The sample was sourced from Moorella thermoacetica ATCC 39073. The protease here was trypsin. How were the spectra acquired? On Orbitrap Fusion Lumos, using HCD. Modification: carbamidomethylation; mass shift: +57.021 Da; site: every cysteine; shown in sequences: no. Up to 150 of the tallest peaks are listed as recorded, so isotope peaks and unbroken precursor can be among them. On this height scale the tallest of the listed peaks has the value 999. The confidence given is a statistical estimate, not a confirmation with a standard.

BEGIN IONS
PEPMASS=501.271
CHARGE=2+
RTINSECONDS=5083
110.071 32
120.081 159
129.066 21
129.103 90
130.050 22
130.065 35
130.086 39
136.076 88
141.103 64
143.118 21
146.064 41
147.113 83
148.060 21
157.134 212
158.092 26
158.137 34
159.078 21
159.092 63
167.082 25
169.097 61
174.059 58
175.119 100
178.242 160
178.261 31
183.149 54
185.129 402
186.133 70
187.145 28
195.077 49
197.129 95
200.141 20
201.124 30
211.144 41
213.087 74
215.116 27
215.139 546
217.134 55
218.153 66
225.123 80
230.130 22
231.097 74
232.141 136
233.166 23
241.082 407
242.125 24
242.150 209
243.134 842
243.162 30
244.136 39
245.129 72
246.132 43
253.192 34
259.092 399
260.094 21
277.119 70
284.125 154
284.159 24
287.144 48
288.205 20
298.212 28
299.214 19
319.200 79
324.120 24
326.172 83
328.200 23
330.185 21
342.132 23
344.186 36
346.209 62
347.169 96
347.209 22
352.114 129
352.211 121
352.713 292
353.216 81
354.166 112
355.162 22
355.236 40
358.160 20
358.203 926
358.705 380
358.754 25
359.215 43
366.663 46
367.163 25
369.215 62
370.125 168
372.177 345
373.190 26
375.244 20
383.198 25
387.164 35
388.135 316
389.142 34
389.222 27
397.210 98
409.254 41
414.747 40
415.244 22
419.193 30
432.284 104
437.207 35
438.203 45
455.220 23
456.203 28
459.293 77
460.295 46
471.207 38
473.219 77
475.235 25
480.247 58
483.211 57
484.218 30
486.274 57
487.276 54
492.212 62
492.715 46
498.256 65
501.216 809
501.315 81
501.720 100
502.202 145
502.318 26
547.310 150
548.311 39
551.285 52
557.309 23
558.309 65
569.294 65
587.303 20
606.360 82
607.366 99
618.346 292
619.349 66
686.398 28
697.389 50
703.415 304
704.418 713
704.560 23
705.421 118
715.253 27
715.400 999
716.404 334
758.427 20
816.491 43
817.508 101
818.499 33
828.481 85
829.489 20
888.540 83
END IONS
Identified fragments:
y7	715.400
y7++	358.203
y7++ iso1	358.705
y7 iso1	716.404
y6	618.346
PAD internal	284.125
y5	547.310
y4	432.284
LPAD internal	397.210
y1-H2O	129.103
y8	828.481
y1	147.113
y3	319.200
y6 iso1	619.349
y2	218.153
PADLT internal	498.256
PADLTA internal	569.294
b1	174.059
y7-H2O	697.389
b2	287.144
a1	146.064
y8++	414.747
y1-NH3	130.086
y5 iso1	548.311
y2-NH3	201.124
y8++ iso1	415.244
y2-H2O	200.141
y8 iso1	829.489
Matches:
#1 [Acetyl]-MLPADLTAK	99%
Formula: C44H76N10O14S
Monoisotopic mass: 1000.5263 Da
Explained intensity: 28%
Cleavages seen: 8 of 8
Neutral mass: 1000.527 Da
Another precursor seems to contribute: LALPFLQAK (2+, m/z 500.81): b2 185.129, b3 298.212, y3 346.209, y4 459.293, y5 606.360, y6 703.415